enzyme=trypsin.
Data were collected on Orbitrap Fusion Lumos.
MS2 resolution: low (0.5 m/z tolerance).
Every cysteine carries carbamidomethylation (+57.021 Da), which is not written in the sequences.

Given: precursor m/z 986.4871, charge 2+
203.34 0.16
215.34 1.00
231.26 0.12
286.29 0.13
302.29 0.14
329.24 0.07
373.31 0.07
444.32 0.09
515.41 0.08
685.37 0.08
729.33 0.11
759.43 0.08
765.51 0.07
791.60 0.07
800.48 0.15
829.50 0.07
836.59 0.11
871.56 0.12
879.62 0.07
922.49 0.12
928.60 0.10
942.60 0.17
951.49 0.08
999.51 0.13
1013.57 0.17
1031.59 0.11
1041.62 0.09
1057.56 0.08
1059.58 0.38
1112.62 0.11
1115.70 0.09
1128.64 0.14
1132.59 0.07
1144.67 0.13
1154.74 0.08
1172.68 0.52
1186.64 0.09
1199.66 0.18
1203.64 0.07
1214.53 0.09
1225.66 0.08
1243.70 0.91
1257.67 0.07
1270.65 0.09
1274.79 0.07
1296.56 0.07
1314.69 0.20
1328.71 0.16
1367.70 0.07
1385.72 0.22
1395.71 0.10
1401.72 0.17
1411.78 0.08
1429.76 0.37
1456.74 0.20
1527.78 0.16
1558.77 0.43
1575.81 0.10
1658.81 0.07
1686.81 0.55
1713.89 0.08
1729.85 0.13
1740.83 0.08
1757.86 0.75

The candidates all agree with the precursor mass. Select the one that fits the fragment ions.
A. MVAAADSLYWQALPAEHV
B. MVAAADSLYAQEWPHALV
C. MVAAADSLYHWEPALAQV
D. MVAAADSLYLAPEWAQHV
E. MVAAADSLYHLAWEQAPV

E

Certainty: 0.99
Annotated peaks: a2 at 203.34; y2 at 215.34; b2 at 231.26; y3 at 286.29; b3 at 302.29; b4 at 373.31; b5 at 444.32; y6 at 729.33; b8 at 759.43; y14-18^2 at 791.60; y7 at 800.48; y16^2 at 871.56; b16^2 at 879.62; b9 at 922.49; a10 at 1031.59; b10-18 at 1041.62; b10 at 1059.58; a11 at 1144.67; b11-18 at 1154.74; b11 at 1172.68; b12-18 at 1225.66; b12 at 1243.70; y12-18 at 1395.71; b13-18 at 1411.78; b13 at 1429.76; b14 at 1558.77; a15 at 1658.81; b15 at 1686.81; b16-17 at 1740.83; b16 at 1757.86